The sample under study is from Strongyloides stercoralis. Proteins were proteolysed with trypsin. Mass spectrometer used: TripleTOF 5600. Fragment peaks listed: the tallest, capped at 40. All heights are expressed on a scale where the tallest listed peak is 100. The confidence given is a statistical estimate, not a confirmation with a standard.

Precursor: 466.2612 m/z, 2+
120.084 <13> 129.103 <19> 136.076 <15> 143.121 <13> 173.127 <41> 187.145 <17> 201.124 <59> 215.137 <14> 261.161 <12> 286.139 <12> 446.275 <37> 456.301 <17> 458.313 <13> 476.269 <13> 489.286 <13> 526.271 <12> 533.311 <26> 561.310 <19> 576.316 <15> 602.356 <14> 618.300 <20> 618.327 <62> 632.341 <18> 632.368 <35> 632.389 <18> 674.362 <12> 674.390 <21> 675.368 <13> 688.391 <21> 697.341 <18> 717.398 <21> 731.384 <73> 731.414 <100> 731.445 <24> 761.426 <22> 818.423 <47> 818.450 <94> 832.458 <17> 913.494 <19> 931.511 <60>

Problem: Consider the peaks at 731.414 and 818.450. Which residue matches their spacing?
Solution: The gap is 87.036, which matches serine (S), residue mass 87.032.

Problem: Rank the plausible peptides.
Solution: ISLGDATVR
Estimated probability: 90%
Other contenders: none in contention

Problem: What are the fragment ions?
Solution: a2 at 173.127 | b2 at 201.124 | y4 at 446.275 | y5 at 561.310 | y6 at 618.327 | y7 at 731.414 | y8 at 818.450

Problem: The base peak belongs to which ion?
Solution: The peak at m/z 731.414 is y7: the last 7 residues (LGDATVR), charge 1+.

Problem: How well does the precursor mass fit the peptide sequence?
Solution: The calculated m/z equals 466.2640; accordingly, the error equals -6.0 ppm.